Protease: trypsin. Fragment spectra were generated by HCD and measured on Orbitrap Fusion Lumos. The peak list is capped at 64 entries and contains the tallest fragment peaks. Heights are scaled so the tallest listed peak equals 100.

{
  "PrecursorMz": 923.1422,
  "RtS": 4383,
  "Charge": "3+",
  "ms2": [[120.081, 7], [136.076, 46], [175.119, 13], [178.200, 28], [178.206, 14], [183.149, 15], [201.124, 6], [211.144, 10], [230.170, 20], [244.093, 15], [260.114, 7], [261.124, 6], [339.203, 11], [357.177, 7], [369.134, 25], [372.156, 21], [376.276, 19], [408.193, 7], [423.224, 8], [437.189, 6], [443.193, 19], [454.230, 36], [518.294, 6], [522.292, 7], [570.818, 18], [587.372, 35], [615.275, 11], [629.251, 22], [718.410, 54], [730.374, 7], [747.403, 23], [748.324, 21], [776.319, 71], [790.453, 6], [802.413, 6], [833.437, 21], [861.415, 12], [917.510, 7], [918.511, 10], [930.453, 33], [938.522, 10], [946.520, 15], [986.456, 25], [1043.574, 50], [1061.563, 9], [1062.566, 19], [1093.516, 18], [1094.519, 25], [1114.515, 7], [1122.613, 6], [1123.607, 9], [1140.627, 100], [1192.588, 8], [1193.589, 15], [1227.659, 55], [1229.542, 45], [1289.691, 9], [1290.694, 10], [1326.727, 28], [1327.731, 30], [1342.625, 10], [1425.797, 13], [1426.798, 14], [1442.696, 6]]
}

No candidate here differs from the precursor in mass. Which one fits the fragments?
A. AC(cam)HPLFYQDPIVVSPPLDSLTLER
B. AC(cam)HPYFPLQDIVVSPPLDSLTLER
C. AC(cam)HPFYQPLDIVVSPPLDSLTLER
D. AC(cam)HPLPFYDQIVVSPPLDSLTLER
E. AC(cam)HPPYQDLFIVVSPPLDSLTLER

B
Match counts for b and y ions: 16 for A, 21 for B, 18 for C, 17 for D and 16 for E.

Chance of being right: 99%
Ions assigned: {"F immonium": 120.081, "Y immonium": 136.076, "y1": 175.119, "internal PL-CO": 183.149, "internal SL": 201.124, "internal PL": 211.144, "internal QD": 244.093, "internal PY": 261.124, "internal PLQ": 339.203, "internal LQD": 357.177, "b3": 369.134, "internal PYF": 408.193, "internal PPLD": 423.224, "b7 2+": 437.189, "internal PLQD": 454.230, "y4": 518.294, "y9 2+": 522.292, "y10 2+": 570.818, "b10 2+": 615.275, "b5": 629.251, "y6": 718.410, "a6": 748.324, "b6": 776.319, "y7": 833.437, "y8": 946.520, "b8": 986.456, "y9": 1043.574, "b9": 1114.515, "y10-H2O": 1122.613, "y10-NH3": 1123.607, "y10": 1140.627, "y11": 1227.659, "b10": 1229.542, "y12": 1326.727, "y12 iso1": 1327.731, "b11": 1342.625, "y13": 1425.797, "y13 iso1": 1426.798}